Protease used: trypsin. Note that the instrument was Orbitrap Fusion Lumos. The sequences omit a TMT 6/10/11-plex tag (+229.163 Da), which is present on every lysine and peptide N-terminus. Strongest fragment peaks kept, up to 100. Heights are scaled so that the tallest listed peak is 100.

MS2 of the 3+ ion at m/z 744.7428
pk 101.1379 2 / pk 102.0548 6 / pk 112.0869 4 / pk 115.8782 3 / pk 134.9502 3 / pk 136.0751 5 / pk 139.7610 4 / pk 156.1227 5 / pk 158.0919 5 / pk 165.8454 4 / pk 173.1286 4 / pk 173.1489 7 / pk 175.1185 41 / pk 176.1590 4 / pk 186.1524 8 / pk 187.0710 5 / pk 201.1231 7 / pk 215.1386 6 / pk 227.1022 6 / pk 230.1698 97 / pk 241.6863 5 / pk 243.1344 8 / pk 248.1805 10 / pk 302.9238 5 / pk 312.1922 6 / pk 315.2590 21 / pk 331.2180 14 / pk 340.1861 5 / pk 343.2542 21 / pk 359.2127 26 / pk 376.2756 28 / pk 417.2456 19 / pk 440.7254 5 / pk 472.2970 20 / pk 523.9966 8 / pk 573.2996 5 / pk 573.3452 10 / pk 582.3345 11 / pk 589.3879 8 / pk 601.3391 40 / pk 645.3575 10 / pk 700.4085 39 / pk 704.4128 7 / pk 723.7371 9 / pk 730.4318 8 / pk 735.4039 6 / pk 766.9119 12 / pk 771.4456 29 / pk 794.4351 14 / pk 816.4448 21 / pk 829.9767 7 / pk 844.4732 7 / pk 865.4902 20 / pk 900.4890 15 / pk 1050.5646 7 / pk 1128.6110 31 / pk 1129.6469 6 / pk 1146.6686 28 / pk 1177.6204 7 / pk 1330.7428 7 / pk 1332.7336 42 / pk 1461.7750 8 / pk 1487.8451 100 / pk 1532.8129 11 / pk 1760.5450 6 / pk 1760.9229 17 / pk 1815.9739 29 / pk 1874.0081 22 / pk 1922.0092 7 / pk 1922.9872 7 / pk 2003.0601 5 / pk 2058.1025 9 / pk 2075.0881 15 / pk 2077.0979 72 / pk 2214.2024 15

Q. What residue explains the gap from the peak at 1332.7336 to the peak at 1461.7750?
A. It works out to 129.0414, which fits glutamate (E) (residue mass 129.0426).

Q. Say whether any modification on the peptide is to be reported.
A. None to report.

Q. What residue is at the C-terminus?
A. The residue is arginine (R).

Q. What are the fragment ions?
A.
y1 +R 175.1185
y3 +LE 417.2456
y5 +VE 645.3575
y8 +GSK 1146.6686
y10 +GE 1332.7336
y11 +E 1461.7750
y12 +A 1532.8129
y12^2+ 766.9119
y13^2+ +V 816.4448
y14 +E 1760.9229
y15 +L 1874.0081
b1 +E 359.2127
b2 +L 472.2970
b3 +E 601.3391
b4 +V 700.4085
b5 +A 771.4456
b6 +E 900.4890
b11^2+ 794.4351
b13 +VE 1815.9739
b15 +LE 2058.1025
y1-NH3 158.0919
y8-NH3 1129.6469
a1 331.2180
a3 573.3452
internal EG 187.0710
internal LE-CO 215.1386
internal LE 243.1344
imm. E 102.0548
imm. R-NH3 112.0869
cleaved tag 230.1698

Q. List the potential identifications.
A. ELEVAEGEGSKVELER 0.99

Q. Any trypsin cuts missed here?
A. 1 altogether: after K11.

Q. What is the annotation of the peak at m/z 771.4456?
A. m/z 771.4456: b5, the first 5 residues (ELEVA), charge 1+.